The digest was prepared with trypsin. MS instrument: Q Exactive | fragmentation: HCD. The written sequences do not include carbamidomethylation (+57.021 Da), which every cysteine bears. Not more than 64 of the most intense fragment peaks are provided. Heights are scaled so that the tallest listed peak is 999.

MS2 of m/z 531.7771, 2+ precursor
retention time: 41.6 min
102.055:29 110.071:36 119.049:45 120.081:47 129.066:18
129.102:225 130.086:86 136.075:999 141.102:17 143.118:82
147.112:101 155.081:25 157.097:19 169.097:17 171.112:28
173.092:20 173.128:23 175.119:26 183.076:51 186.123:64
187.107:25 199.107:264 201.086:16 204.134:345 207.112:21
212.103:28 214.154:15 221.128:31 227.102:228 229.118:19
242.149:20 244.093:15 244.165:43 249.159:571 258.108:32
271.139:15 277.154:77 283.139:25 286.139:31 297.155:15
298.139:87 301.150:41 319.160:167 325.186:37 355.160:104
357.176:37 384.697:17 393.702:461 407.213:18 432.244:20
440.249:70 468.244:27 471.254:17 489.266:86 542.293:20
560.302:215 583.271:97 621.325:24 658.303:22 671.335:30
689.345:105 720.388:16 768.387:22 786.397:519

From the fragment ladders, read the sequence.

The precursor is at m/z 531.7771, its charge is 2+, and its neutral mass is 1061.540 Da.

Reading from the C-terminal end, the y series starts at water plus a proton (19.018):
y1 147.112: +128.094 = K
y2 204.134: +57.022 = G
y3 319.160: +115.026 = D
y4 432.244: +113.084 = L/I
y5 489.266: +57.022 = G
y6 560.302: +71.036 = A
y7 689.345: +129.043 = E
y8 786.397: +97.052 = P
Intact peptide (MH+) less the final y ion: 276.15 = a gap, perhaps L/I + Y

Result: [276.15]PEAGLDGK, incomplete where a mass is shown. I and L are not distinguished.

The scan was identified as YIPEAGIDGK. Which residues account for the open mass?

YI accounts for the 276.15 gap (calc. 276.147).
Calculated mass 1061.539 Da; observed 1061.540 Da.

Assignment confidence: 0.99
Fragment annotation:
y1 147.112
y2 204.134
y3 319.160
y4 432.244
y5 489.266
y6 560.302
y7 689.345
y8 786.397
y8²⁺ 393.702
b2 277.154
y1-H2O 129.102
y1-NH3 130.086
y2-H2O 186.123
y2-NH3 187.107
y3-H2O 301.150
y5-H2O 471.254
y6-H2O 542.293
y7-H2O 671.335
y8-H2O 768.387
y8-H2O²⁺ 384.697
a2 249.159
internal AG 129.066
internal GI-CO 143.118
internal GI 171.112
internal EA-CO 173.092
internal EA-H2O 183.076
internal PE-CO 199.107
internal EA 201.086
internal PE 227.102
internal ID 229.118
internal AGI 242.149
internal EAG 258.108
internal GID 286.139
internal PEA 298.139
internal PEAG 355.160
internal AGID 357.176
internal PEAGI 468.244
internal PEAGID 583.271
immonium E 102.055
immonium Y 136.075